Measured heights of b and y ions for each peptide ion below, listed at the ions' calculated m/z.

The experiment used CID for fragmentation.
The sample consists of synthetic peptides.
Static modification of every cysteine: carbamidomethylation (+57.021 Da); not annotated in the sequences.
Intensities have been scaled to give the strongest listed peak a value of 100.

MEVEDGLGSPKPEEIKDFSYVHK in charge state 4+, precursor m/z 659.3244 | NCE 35
792.069 <100> <y21^3>
835.083 <20> <y22^3>
759.046 <12> <y20^3>
261.090 <6> <b2>
830.062 <6> <b22^3>
568.809 <3> <y9^2>
601.981 <2> <y15^3>
716.032 <2> <y19^3>
780.404 <2> <y6>
895.431 <2> <y7>
360.159 <1> <b3>
677.690 <1> <y18^3>
746.378 <1> <y12^2>
858.951 <1> <y14^2>

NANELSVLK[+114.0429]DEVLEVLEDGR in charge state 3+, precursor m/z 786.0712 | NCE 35
589.294 <100> <y5>
476.210 <87> <y4>
688.362 <60> <y6>
817.405 <60> <y7>
930.489 <49> <y8>
884.460 <44> <b15^2>
758.386 <39> <y12^2>
814.928 <38> <y13^2>
347.167 <25> <y3>
841.441 <23> <b8>
834.926 <22> <b14^2>
1029.557 <22> <y9>
1063.037 <21> <b18^2>
542.257 <20> <b5>
713.862 <20> <b12^2>
770.404 <19> <b13^2>
964.520 <18> <y16^2>
1086.063 <17> <y18^2>
728.357 <16> <b7>
907.978 <15> <y15^2>
232.140 <12> <y2>
1005.523 <11> <b17^2>
629.289 <10> <b6>
429.173 <9> <b4>
864.462 <9> <y14^2>
1083.579 <9> <b9>
664.328 <7> <b11^2>
1029.042 <7> <y17^2>
1426.717 <6> <b12>
1091.547 <4> <b19^2>
1273.627 <4> <y11>
465.748 <3> <y8^2>
599.807 <3> <b10^2>
637.317 <3> <y11^2>
1327.649 <3> <b11>
300.130 <2> <b3>
344.685 <2> <y6^2>
515.282 <2> <y9^2>
1121.582 <2> <y19^2>
1158.600 <2> <y10>
1198.606 <2> <b10>
1539.801 <2> <b13>
409.206 <1> <y7^2>

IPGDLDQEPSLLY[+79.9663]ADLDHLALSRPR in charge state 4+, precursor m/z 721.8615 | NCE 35
673.014 <100> <y17^3>
803.891 <61> <y13^2>
860.433 <47> <y14^2>
573.957 <38> <y14^3>
611.304 <35> <b6>
682.376 <34> <y12^2>
868.405 <24> <b8>
1009.017 <23> <y17^2>
1165.573 <13> <b11>
960.491 <11> <y16^2>
916.975 <10> <y15^2>
1052.490 <8> <b10>
475.288 <7> <y8^2>
589.344 <7> <y10^2>
646.857 <6> <y11^2>
924.452 <6> <y24^3>
532.802 <5> <y9^2>
699.426 <5> <y6>
739.362 <5> <b7>
536.263 <4> <y13^3>
628.389 <4> <y5>
640.663 <4> <y16^3>
892.101 <4> <y23^3>
383.193 <3> <b4>
496.277 <3> <b5>
812.510 <3> <y7>
314.698 <2> <y5^2>
393.232 <2> <y10^3>
515.305 <2> <y4>
758.714 <2> <y19^3>
834.751 <2> <y21^3>
949.569 <2> <y8>
965.457 <2> <b9>
1036.964 <2> <b18^2>
1073.538 <2> <y18^2>
1129.025 <2> <b20^2>
258.156 <1> <y4^2>
873.093 <1> <y22^3>
904.109 <1> <b24^3>
1278.658 <1> <b12>

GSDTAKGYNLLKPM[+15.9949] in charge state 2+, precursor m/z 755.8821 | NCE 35
1248.658 <100> <b12>
951.497 <52> <y8>
263.106 <42> <y2>
1120.563 <40> <b11>
626.342 <30> <y11^2>
391.201 <19> <y3>
731.412 <19> <y6>
540.299 <17> <y9^2>
894.395 <15> <b9>
1079.592 <13> <y9>
432.173 <12> <b5>
617.369 <12> <y5>
1007.479 <12> <b10>
673.359 <11> <b13^2>
560.785 <9> <b11^2>
575.818 <9> <y10^2>
683.855 <9> <y12^2>
780.352 <9> <b8>
504.285 <8> <y4>
727.371 <8> <y13^2>
560.267 <7> <b6>
624.833 <5> <b12^2>
1150.629 <3> <y10>
361.135 <2> <b4>
1251.677 <2> <y11>
260.088 <1> <b3>

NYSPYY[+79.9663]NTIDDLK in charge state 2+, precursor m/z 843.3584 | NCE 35
704.383 <100> <y6>
1321.571 <100> <y10>
661.289 <96> <y10^2>
1408.603 <43> <y11>
278.114 <18> <b2>
786.337 <17> <y12^2>
818.425 <15> <y7>
365.146 <12> <b3>
490.251 <9> <y4>
1061.455 <9> <y8>
1224.518 <7> <y9>
1196.466 <6> <b9>
1426.520 <5> <b11>
375.224 <4> <y3>
868.291 <4> <b6>
982.334 <4> <b7>
1311.493 <4> <b10>
1539.604 <4> <b12>
260.197 <3> <y2>
462.198 <3> <b4>
612.763 <3> <y9^2>
1083.382 <3> <b8>
531.231 <2> <y8^2>
603.335 <2> <y5>
625.262 <2> <b5>

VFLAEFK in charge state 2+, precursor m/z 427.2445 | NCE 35
607.345 <100> <y5>
247.144 <40> <b2>
494.261 <18> <y4>
754.413 <9> <y6>
294.181 <8> <y2>
360.228 <8> <b3>
560.308 <3> <b5>

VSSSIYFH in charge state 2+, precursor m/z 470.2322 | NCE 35
753.357 <100> <y6>
187.108 <27> <b2>
666.325 <16> <y5>
840.389 <16> <y7>
579.293 <15> <y4>
156.077 <12> <y1>
377.182 <8> <y6^2>
420.698 <8> <y7^2>
303.145 <5> <y2>
361.172 <4> <b4>
637.319 <3> <b6>
274.140 <2> <b3>
784.388 <1> <b7>

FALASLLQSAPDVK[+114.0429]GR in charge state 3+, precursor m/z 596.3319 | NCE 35
785.426 <100> <y6>
728.399 <42> <y13^2>
393.217 <24> <y6^2>
692.881 <12> <y12^2>
649.365 <8> <y11^2>
428.735 <7> <y7^2>
820.460 <7> <y15^2>
219.113 <6> <b2>
332.197 <6> <b3>
403.234 <4> <b4>
472.251 <4> <y8^2>
536.281 <4> <y9^2>
943.496 <4> <y8>
287.177 <3> <y4^2>
474.278 <3> <y3>
856.464 <3> <y7>
573.347 <2> <y4>
603.350 <2> <b6>
688.374 <2> <y5>
716.434 <2> <b7>
931.525 <2> <b9>
1002.562 <2> <b10>
232.140 <1> <y2>
490.266 <1> <b5>
844.493 <1> <b8>

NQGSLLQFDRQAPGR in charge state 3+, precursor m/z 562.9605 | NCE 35
722.886 <100> <y13^2>
594.318 <15> <y10^2>
537.776 <10> <y9^2>
694.376 <9> <y12^2>
650.860 <8> <y11^2>
243.109 <7> <b2>
473.746 <5> <y8^2>
329.193 <2> <y3>
342.699 <2> <y6^2>
400.230 <2> <y4>
528.289 <2> <y5>
728.371 <1> <b13^2>